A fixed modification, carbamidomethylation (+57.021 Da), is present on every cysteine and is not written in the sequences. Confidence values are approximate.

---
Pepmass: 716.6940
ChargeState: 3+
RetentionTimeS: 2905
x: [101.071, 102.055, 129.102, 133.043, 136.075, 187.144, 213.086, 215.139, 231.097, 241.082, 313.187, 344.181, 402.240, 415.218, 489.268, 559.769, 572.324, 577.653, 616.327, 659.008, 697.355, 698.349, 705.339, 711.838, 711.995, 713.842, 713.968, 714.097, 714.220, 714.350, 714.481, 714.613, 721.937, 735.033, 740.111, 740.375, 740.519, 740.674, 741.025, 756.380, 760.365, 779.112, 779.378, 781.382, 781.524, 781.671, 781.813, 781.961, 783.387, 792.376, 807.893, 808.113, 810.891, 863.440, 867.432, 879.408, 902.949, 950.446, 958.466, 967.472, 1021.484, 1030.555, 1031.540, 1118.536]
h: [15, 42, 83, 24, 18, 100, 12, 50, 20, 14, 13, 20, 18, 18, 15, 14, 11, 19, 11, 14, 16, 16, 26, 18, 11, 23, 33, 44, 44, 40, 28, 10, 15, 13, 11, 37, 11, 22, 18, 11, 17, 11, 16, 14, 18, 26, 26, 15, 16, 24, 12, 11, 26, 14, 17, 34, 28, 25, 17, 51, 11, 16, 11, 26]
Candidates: {"TLEALTGKDTPAASSSESPSKA": "99%"}
Mods: none; Intensity explained: 42%; Neutral mass: 2147.060 Da
What each peak is:
a2	187.144
y20²⁺	967.472
b2	215.139
imm(E)	102.055
y9	879.408
y19²⁺	902.949
y12	1118.536
y17²⁺	810.891
y7	705.339
y10	950.446
y8	792.376
b3	344.181
y4	402.240
b4	415.218
y18²⁺	867.432
y20-H2O²⁺	958.466
y16²⁺	760.365
b10	1030.555
y5	489.268
y12²⁺	559.769
int. PSK	313.187
y11	1021.484

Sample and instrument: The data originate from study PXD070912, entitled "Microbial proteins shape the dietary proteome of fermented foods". Experimental condition: material: tempeh; extract: SDS lysate, S-Trap tryptic peptides. The proteins underwent trypsin digestion. MS2 spectra: HCD, acquired on Orbitrap Exploris 480.